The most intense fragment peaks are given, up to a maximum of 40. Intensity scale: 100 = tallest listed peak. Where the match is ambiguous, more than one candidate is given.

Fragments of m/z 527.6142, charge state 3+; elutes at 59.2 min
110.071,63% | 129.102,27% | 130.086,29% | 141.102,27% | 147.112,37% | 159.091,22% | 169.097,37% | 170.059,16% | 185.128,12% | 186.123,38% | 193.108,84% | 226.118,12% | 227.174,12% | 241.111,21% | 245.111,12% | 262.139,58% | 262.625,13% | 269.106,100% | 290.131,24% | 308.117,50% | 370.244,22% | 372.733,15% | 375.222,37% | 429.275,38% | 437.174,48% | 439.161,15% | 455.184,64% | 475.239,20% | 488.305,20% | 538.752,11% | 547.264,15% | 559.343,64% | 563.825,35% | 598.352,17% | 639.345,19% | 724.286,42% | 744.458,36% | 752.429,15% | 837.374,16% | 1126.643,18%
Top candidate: HMWPGDIK[+57.0215]AILDK
Confidence: probable, 90%
PTMs: carbamidomethylation on K8; Calculated mass: 1579.8181 Da
Fragment annotation: 147.112 y_1, 262.139 y_2, 375.222 y_3, 488.305 y_4, 559.343 y_5, 744.458 y_6, 372.733 y_6++, 429.275 y_7++, 1126.643 y_10, 563.825 y_10++, 269.106 b_2, 455.184 b_3, 724.286 b_6, 837.374 b_7, 547.264 b_9++, 129.102 y_1-H2O, 130.086 y_1-NH3, 245.111 y_2-NH3, 437.174 b_3-H2O, 538.752 b_9-NH3++, 241.111 a_2, 185.128 internal AI, 227.174 internal IL, 370.244 internal IK[+57.0215]A, 639.345 internal PGDIK[+57.0215]A, 110.071 H immonium, 159.091 W immonium

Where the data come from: Species: Homo sapiens. Proteolytic enzyme: trypsin. The fragmentation method was HCD, and the measurements were made on Q Exactive.